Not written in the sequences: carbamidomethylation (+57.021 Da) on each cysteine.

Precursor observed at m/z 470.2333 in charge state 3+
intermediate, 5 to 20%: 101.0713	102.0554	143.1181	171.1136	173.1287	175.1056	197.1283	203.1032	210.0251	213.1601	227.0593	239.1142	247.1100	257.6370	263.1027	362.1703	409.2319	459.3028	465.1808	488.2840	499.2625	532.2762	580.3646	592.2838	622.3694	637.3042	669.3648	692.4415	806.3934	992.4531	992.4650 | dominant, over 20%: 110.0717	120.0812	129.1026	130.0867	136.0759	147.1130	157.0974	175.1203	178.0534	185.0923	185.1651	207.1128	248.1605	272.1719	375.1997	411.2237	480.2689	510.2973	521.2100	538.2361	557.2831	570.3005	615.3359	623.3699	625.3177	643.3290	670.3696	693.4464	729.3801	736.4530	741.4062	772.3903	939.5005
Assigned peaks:
101.0713: immonium Q
110.0717: immonium H
120.0812: immonium F
129.1026: y1-H2O
130.0867: y1-NH3
136.0759: immonium Y
147.1130: y1
239.1142: b2
248.1605: y2
362.1703: internal VFD
411.2237: y3
510.2973: y4
521.2100: b5-NH3
538.2361: b5
625.3177: y5
637.3042: b6
772.3903: y6
Ranked matches:
- THNQGVFDVYTK [99%]
Modified residues: none | Formula: C63H93N17O20 | Monoisotopic mass: 1407.6783 Da | Bond coverage: 8 of 11 | Order not shown by the fragments: T1-H2, N3-G5

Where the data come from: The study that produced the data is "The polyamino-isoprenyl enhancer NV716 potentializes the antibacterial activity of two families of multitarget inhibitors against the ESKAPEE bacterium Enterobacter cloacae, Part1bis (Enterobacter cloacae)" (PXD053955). This sample is of Enterobacter cloacae origin. Experimental condition: strain: ATCC 23355; material: cell lysate; extract: streptavidin enrichment of click-labelled proteins. Protease for the digest: trypsin. The spectra were recorded on Q Exactive Plus. Note that fragments of known charge are reported as if singly charged.